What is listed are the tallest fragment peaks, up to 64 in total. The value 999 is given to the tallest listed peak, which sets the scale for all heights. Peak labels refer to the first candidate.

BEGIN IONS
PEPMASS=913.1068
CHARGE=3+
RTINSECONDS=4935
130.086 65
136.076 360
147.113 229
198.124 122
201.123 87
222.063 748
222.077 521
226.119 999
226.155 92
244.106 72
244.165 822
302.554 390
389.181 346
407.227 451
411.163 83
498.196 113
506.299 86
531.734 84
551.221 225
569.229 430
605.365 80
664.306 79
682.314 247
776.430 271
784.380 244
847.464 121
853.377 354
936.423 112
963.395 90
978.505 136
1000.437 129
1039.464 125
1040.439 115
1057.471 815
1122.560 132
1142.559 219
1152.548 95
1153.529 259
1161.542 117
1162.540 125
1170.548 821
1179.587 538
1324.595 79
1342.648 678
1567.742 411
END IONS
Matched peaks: 147.113 y1 +K, 244.165 y2 +P, 407.227 y3 +Y, 506.299 y4 +V, 605.365 y5 +V, 776.430 y7 +GN, 847.464 y8 +A, 978.505 y9 +M, 1122.560 y11 +GS, 1179.587 y12 +G, 1342.648 y13 +Y, 1567.742 y15 +PQ, 784.380 y15++, 411.163 b4, 498.196 b5 +S, 569.229 b6 +A, 682.314 b7 +I, 853.377 b9 +GN, 1000.437 b10 +F, 1057.471 b11 +G, 1170.548 b12 +I, 130.086 y1-NH3, 226.155 y2-H2O, 1162.540 y12-NH3, 551.221 b6-H2O, 664.306 b7-H2O, 1039.464 b11-H2O, 1040.439 b11-NH3, 1152.548 b12-H2O, 1153.529 b12-NH3, 1142.559 a12, 198.124 internal PQ-CO, 226.119 internal PQ, 389.181 internal PQY, 136.076 Imm-Y
Candidates, best first:
* GTHDSAIGNFGIPQYGGSMAGNVVYPK - 99%
Modifications: none
Molecular formula: C121H181N33O38S
Theoretical neutral mass: 2736.2966 Da
Precursor mass error: +0.7 ppm
Explained intensity: 82%
Bonds covered: 19 of 26
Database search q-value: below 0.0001
Organism: Cajanus cajan
Observed mass: 2736.299 Da
Residues the ladder does not order: G1-D4, G8-N9, P13-Q14, G17-S18, G21-N22

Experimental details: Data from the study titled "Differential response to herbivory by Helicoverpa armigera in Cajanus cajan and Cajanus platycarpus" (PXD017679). The sample was obtained from Cajanus cajan. Protease for the digest: trypsin. Recorded on Q Exactive HF.